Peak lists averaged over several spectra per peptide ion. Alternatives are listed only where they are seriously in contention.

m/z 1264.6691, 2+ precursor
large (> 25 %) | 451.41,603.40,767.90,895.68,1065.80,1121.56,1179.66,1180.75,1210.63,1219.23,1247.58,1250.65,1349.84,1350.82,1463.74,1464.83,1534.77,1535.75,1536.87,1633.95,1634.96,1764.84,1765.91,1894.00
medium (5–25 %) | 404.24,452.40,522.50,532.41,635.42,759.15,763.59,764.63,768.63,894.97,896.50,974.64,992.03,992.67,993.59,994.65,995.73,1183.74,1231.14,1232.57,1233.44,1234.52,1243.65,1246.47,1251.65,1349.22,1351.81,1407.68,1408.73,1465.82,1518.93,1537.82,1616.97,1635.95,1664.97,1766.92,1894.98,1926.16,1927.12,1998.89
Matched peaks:
m/z 451.41: y1+ +K(itraq8)
m/z 522.50: y2+ +A
m/z 635.42: y3+ +L
m/z 764.63: y4+ +E
m/z 895.68: y5+ +M
m/z 1065.80: y7+ +AV
m/z 1179.66: y8+ +N
m/z 1407.68: y10+ +EV
m/z 1536.87: y11+ +E
m/z 1664.97: y12+ +Q
m/z 1765.91: y13+ +T
m/z 1926.16: y14+ +C(cam)
m/z 404.24: b1+ +(itraq8)-V
m/z 532.41: b2+ +Q
m/z 603.40: b3+ +A
m/z 763.59: b4+ +C(cam)
m/z 992.67: b6+ +TQ
m/z 1121.56: b7+ +E
m/z 1250.65: b8+ +E
m/z 1349.84: b9+ +V
m/z 1463.74: b10+ +N
m/z 1534.77: b11+ +A
m/z 1633.95: b12+ +V
m/z 1764.84: b13+ +M
m/z 1894.00: b14+ +E
m/z 1518.93: y11-H2O+
m/z 974.64: b6-H2O+
m/z 1232.57: b8-H2O+
m/z 1616.97: b12-NH3+
m/z 452.40: y1+ isotope
m/z 896.50: y5+ isotope
m/z 993.59: b6+ isotope
m/z 1180.75: y8+ isotope
m/z 1251.65: b8+ isotope
m/z 1350.82: b9+ isotope
m/z 1408.73: y10+ isotope
m/z 1464.83: b10+ isotope
m/z 1535.75: b11+ isotope
m/z 1537.82: y11+ isotope
m/z 1634.96: b12+ isotope
m/z 1766.92: y13+ isotope
m/z 1894.98: b14+ isotope
m/z 1927.12: y14+ isotope
Leading candidate: (itraq8)-VQAC(cam)TQEEVNAVMELAK(itraq8) (prob. 0.99)
Share of listed intensity explained: 75%
Bonds covered: 16 of 16
Protein's organism: Arabidopsis thaliana
Order not fixed by the main ion series: none

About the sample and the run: The origin of the sample is Arabidopsis thaliana. Fragmentation by CID. Fragments were measured at unit resolution, so match them within 0.5 m/z.